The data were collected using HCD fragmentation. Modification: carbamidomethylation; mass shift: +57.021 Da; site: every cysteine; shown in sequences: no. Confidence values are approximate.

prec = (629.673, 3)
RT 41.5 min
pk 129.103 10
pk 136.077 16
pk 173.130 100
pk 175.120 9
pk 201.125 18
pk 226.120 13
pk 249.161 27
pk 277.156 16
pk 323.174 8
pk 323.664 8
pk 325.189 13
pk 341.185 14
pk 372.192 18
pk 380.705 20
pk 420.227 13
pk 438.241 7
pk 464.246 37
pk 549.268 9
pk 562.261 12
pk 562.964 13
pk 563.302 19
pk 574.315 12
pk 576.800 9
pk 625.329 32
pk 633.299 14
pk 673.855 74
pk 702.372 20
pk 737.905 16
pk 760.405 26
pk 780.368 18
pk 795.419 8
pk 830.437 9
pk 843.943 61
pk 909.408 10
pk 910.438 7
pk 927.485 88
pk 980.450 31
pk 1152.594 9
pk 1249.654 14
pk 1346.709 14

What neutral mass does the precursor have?
Using (m/z − 1.00728) × 3, the mass is 1885.997 Da.

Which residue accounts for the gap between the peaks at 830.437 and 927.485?
Gap of 97.048 observed, consistent with residue mass 97.053 for proline (P).

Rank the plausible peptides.
SLPDKPPPQPQQWNVR (confidence 0.99)

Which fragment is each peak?
173.130 a2, 927.485 y7, 673.855 y11^2+, 843.943 y14^2+, 464.246 y7^2+, 625.329 y10^2+, 702.372 y5, 563.302 y14^3+ iso1, 201.125 b2, 737.905 y12^2+, 1249.654 y10, 1346.709 y11, 341.185 int. PDK, 226.120 int. PQ, 562.964 y14^3+, 420.227 int. PPPQ, 574.315 y4, 1152.594 y9, 830.437 y6, 576.800 y9^2+, 175.120 y1, 323.174 int. PPQ, 795.419 y13^2+, 438.241 int. PDKP